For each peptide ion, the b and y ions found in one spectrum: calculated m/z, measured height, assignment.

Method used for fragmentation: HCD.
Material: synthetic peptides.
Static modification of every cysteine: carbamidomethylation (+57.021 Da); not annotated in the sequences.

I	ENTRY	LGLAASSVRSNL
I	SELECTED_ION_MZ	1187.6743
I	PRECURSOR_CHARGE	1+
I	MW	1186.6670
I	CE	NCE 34
mass = 284.197, i = 5, label = b3
mass = 426.271, i = 7, label = b5
mass = 489.278, i = 3, label = y4
mass = 588.346, i = 5, label = y5
mass = 675.378, i = 4, label = y6
mass = 699.404, i = 4, label = b8
mass = 855.505, i = 16, label = b9
mass = 942.537, i = 4, label = b10
mass = 1056.580, i = 10, label = b11
mass = 1074.590, i = 100, label = y11

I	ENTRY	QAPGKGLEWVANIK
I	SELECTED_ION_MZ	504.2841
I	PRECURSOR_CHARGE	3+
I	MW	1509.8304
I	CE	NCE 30
mass = 147.113, i = 20, label = y1
mass = 200.103, i = 17, label = b2
mass = 260.197, i = 10, label = y2
mass = 272.676, i = 4, label = y5++
mass = 297.156, i = 1, label = b3
mass = 365.716, i = 5, label = y6++
mass = 374.240, i = 12, label = y3
mass = 445.277, i = 60, label = y4
mass = 544.345, i = 47, label = y5
mass = 579.338, i = 12, label = y10++
mass = 607.848, i = 16, label = y11++
mass = 656.375, i = 100, label = y12++
mass = 682.870, i = 2, label = b13++
mass = 691.893, i = 6, label = y13++
mass = 730.425, i = 38, label = y6
mass = 781.420, i = 1, label = b8
mass = 859.467, i = 15, label = y7
mass = 972.551, i = 3, label = y8
mass = 1029.573, i = 14, label = y9
mass = 1214.689, i = 2, label = y11

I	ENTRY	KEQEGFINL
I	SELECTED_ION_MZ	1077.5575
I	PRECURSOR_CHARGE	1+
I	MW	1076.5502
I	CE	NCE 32
mass = 132.102, i = 18, label = y1
mass = 386.203, i = 28, label = b3
mass = 515.246, i = 35, label = b4
mass = 572.267, i = 22, label = b5
mass = 719.336, i = 100, label = b6
mass = 832.420, i = 70, label = b7
mass = 946.463, i = 32, label = b8

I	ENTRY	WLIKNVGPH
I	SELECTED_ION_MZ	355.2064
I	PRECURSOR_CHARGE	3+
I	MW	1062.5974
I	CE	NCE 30
mass = 156.077, i = 86, label = y1
mass = 205.113, i = 2, label = y4++
mass = 253.130, i = 57, label = y2
mass = 300.171, i = 11, label = b2
mass = 310.151, i = 100, label = y3
mass = 326.182, i = 38, label = y6++
mass = 382.724, i = 19, label = y7++
mass = 409.219, i = 44, label = y4
mass = 413.255, i = 2, label = b3
mass = 439.266, i = 9, label = y8++
mass = 523.262, i = 59, label = y5
mass = 651.357, i = 68, label = y6
mass = 764.441, i = 9, label = y7

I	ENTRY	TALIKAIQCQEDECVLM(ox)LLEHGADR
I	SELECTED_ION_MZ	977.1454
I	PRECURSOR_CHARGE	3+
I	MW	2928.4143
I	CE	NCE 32
mass = 173.092, i = 39, label = b2
mass = 175.119, i = 34, label = y1
mass = 278.135, i = 8, label = y5++
mass = 286.176, i = 100, label = b3
mass = 290.146, i = 7, label = y2
mass = 361.183, i = 7, label = y3
mass = 399.199, i = 7, label = y7++
mass = 399.260, i = 24, label = b4
mass = 418.204, i = 48, label = y4
mass = 455.741, i = 5, label = y8++
mass = 527.355, i = 4, label = b5
mass = 529.258, i = 5, label = y9++
mass = 555.263, i = 60, label = y5
mass = 585.800, i = 7, label = y10++
mass = 598.392, i = 33, label = b6
mass = 628.837, i = 4, label = b11++
mass = 684.306, i = 54, label = y6
mass = 711.476, i = 19, label = b7
mass = 715.350, i = 5, label = y12++
mass = 750.872, i = 3, label = b13++
mass = 779.871, i = 4, label = y13++
mass = 797.390, i = 48, label = y7
mass = 839.535, i = 17, label = b8
mass = 910.474, i = 37, label = y8
mass = 999.566, i = 7, label = b9
mass = 1045.951, i = 4, label = y17++
mass = 1057.510, i = 25, label = y9
mass = 1166.522, i = 10, label = y19++
mass = 1202.041, i = 5, label = y20++
mass = 1266.088, i = 10, label = y21++
mass = 1269.662, i = 5, label = y11
mass = 1371.694, i = 4, label = b12
mass = 1379.172, i = 3, label = y23++
mass = 1429.693, i = 6, label = y12

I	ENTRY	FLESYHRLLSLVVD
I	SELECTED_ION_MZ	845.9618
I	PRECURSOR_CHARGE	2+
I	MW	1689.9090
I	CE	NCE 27
mass = 233.113, i = 13, label = y2
mass = 261.160, i = 7, label = b2
mass = 332.182, i = 4, label = y3
mass = 390.202, i = 3, label = b3
mass = 467.233, i = 1, label = b7++
mass = 523.775, i = 7, label = b8++
mass = 532.298, i = 2, label = y5
mass = 580.317, i = 13, label = b9++
mass = 623.833, i = 34, label = b10++
mass = 680.375, i = 73, label = b11++
mass = 729.909, i = 100, label = b12++
mass = 772.428, i = 2, label = y13++
mass = 777.357, i = 4, label = b6
mass = 779.443, i = 34, label = b13++
mass = 914.567, i = 3, label = y8
mass = 933.458, i = 3, label = b7
mass = 1046.542, i = 3, label = b8
mass = 1051.626, i = 7, label = y9
mass = 1159.626, i = 13, label = b9
mass = 1214.689, i = 4, label = y10
mass = 1246.658, i = 3, label = b10
mass = 1301.721, i = 2, label = y11
mass = 1359.742, i = 8, label = b11
mass = 1430.764, i = 2, label = y12
mass = 1458.810, i = 8, label = b12

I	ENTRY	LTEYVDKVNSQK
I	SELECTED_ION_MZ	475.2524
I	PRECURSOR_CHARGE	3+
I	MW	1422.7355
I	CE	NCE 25
mass = 147.113, i = 3, label = y1
mass = 215.139, i = 18, label = b2
mass = 344.182, i = 1, label = b3
mass = 352.208, i = 2, label = y6++
mass = 362.203, i = 3, label = y3
mass = 409.722, i = 6, label = y7++
mass = 459.256, i = 14, label = y8++
mass = 476.246, i = 6, label = y4
mass = 540.788, i = 39, label = y9++
mass = 575.315, i = 6, label = y5
mass = 605.309, i = 85, label = y10++
mass = 606.313, i = 7, label = b5
mass = 655.833, i = 100, label = y11++
mass = 703.410, i = 4, label = y6
mass = 818.437, i = 10, label = y7
mass = 917.505, i = 6, label = y8
mass = 1080.568, i = 3, label = y9

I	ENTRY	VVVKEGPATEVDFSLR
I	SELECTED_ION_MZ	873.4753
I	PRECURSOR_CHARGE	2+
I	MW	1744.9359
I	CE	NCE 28
mass = 175.119, i = 8, label = y1
mass = 199.144, i = 47, label = b2
mass = 288.203, i = 2, label = y2
mass = 298.213, i = 19, label = b3
mass = 375.235, i = 5, label = y3
mass = 426.307, i = 12, label = b4
mass = 522.303, i = 33, label = y4
mass = 555.350, i = 47, label = b5
mass = 567.793, i = 2, label = y10++
mass = 612.372, i = 29, label = b6
mass = 637.330, i = 7, label = y5
mass = 660.825, i = 1, label = y12++
mass = 724.873, i = 93, label = y13++
mass = 736.399, i = 8, label = y6
mass = 774.407, i = 96, label = y14++
mass = 780.461, i = 3, label = b8
mass = 823.941, i = 11, label = y15++
mass = 865.441, i = 16, label = y7
mass = 881.509, i = 3, label = b9
mass = 966.489, i = 11, label = y8
mass = 1010.552, i = 2, label = b10
mass = 1037.526, i = 4, label = y9
mass = 1109.620, i = 2, label = b11
mass = 1134.579, i = 55, label = y10
mass = 1191.600, i = 100, label = y11
mass = 1224.647, i = 10, label = b12
mass = 1320.643, i = 70, label = y12
mass = 1448.738, i = 17, label = y13
mass = 1547.806, i = 5, label = y14

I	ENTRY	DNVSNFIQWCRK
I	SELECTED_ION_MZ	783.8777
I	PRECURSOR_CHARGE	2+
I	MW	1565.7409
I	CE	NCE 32
mass = 147.113, i = 2, label = y1
mass = 230.077, i = 100, label = b2
mass = 303.214, i = 7, label = y2
mass = 329.146, i = 23, label = b3
mass = 416.178, i = 6, label = b4
mass = 445.737, i = 2, label = y6++
mass = 463.245, i = 15, label = y3
mass = 519.271, i = 3, label = y7++
mass = 530.221, i = 2, label = b5
mass = 576.293, i = 6, label = y8++
mass = 619.809, i = 21, label = y9++
mass = 649.324, i = 33, label = y4
mass = 669.343, i = 11, label = y10++
mass = 677.289, i = 14, label = b6
mass = 726.364, i = 9, label = y11++
mass = 777.382, i = 50, label = y5
mass = 790.373, i = 3, label = b7
mass = 890.466, i = 35, label = y6
mass = 1037.535, i = 24, label = y7
mass = 1151.578, i = 24, label = y8
mass = 1238.610, i = 54, label = y9
mass = 1337.678, i = 4, label = y10

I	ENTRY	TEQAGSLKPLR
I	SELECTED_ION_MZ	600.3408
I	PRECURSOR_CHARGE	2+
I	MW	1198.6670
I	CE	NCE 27
mass = 231.098, i = 38, label = b2
mass = 359.156, i = 25, label = b3
mass = 385.256, i = 50, label = y3
mass = 430.193, i = 12, label = b4
mass = 485.296, i = 100, label = y9++
mass = 513.351, i = 25, label = y4
mass = 549.817, i = 12, label = y10++
mass = 713.467, i = 12, label = y6
mass = 770.488, i = 75, label = y7
mass = 841.525, i = 62, label = y8
mass = 969.584, i = 50, label = y9

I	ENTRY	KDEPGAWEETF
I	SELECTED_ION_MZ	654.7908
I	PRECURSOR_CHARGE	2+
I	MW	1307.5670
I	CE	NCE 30
mass = 166.086, i = 100, label = y1
mass = 244.129, i = 6, label = b2
mass = 267.134, i = 83, label = y2
mass = 373.172, i = 38, label = b3
mass = 392.685, i = 4, label = b7++
mass = 396.177, i = 5, label = y3
mass = 457.206, i = 6, label = b8++
mass = 521.727, i = 4, label = b9++
mass = 525.219, i = 4, label = y4
mass = 527.246, i = 4, label = b5
mass = 572.251, i = 17, label = b10++
mass = 598.283, i = 45, label = b6
mass = 711.298, i = 3, label = y5
mass = 784.362, i = 47, label = b7
mass = 913.405, i = 45, label = b8
mass = 936.410, i = 17, label = y8
mass = 1042.448, i = 60, label = b9
mass = 1143.495, i = 23, label = b10

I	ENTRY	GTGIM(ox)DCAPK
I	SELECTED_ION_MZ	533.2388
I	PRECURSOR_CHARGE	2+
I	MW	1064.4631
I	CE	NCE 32
mass = 147.113, i = 8, label = y1
mass = 159.076, i = 17, label = b2
mass = 216.098, i = 3, label = b3
mass = 244.166, i = 50, label = y2
mass = 315.203, i = 12, label = y3
mass = 329.182, i = 4, label = b4
mass = 369.151, i = 17, label = y6++
mass = 425.694, i = 13, label = y7++
mass = 454.204, i = 9, label = y8++
mass = 475.233, i = 21, label = y4
mass = 504.728, i = 9, label = y9++
mass = 590.260, i = 38, label = y5
mass = 737.296, i = 100, label = y6
mass = 850.380, i = 10, label = y7
mass = 907.401, i = 34, label = y8